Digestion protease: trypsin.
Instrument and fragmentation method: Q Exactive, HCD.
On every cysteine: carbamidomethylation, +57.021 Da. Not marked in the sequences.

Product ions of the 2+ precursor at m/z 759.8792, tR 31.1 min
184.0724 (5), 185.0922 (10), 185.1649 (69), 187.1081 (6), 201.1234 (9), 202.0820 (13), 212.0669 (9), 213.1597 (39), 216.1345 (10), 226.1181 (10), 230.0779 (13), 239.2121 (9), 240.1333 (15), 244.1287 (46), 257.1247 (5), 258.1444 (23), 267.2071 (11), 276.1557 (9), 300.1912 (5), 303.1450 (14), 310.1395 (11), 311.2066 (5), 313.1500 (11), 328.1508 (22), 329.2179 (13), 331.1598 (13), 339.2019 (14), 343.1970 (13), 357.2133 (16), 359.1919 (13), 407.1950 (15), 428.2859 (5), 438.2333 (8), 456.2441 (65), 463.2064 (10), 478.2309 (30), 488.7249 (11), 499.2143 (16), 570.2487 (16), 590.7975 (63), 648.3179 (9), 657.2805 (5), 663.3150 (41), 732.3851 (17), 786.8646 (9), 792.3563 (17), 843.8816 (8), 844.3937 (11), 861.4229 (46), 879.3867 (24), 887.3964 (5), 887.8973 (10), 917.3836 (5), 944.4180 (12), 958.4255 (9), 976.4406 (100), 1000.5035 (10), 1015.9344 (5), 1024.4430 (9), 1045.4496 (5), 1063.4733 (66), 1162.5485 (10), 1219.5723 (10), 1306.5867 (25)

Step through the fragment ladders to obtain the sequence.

The neutral mass calculated from the precursor m/z 759.8792 and charge 2+ is 1517.744 Da.

Reading the y ions from the C-terminus, with water plus a proton (19.018) as the start:
y2 276.1557: +257.1379 = a gap consistent with E + K, or R + T
y3 407.1950: +131.0393 = M
y4 478.2309: +71.0359 = A
y6 663.3150: +185.0841 = a gap consistent with A + N, or G + Q
y7 792.3563: +129.0413 = E
y8 879.3867: +87.0304 = S
y9 976.4406: +97.0539 = P
y10 1063.4733: +87.0327 = S
y11 1162.5485: +99.0752 = V
y12 1219.5723: +57.0238 = G
y13 1306.5867: +87.0144 = S
MH+ minus the last y ion: 212.16 = a gap consistent with L/I + V

Reading from the N-terminal end, the b series starts at a proton (1.007):
b2 213.1597: +212.1524 = a gap consistent with L/I + V
b3 300.1912: +87.0315 = S
b4 357.2133: +57.0221 = G

Putting the steps together: [gap 212.1524]SGVSPSE[gap 185.0841]AM[gap 257.1379]. This is not a full sequence.

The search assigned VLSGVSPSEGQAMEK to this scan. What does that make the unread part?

The gap of 212.1524 is VL, calculated 212.152.
The gap of 185.0841 is GQ, calculated 185.080.
The gap of 257.1379 is EK, calculated 257.138.
Its calculated mass is 1517.740 Da, and the precursor gives 1517.744.

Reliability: 0.99
Peaks accounted for: 185.0922 internal SP, 185.1649 a2, 187.1081 internal VS, 201.1234 internal LS, 213.1597 b2, 226.1181 internal SGV-H2O, 244.1287 internal SGV, 257.1247 internal GQA, 258.1444 y2-H2O, 276.1557 y2, 300.1912 b3, 329.2179 a4, 331.1598 internal SGVS, 339.2019 b4-H2O, 357.2133 b4, 407.1950 y3, 478.2309 y4, 488.7249 y9^2, 499.2143 internal PSEGQ, 570.2487 internal PSEGQA, 663.3150 y6, 792.3563 y7, 879.3867 y8, 958.4255 y9-H2O, 976.4406 y9, 1045.4496 y10-H2O, 1063.4733 y10, 1162.5485 y11, 1219.5723 y12, 1306.5867 y13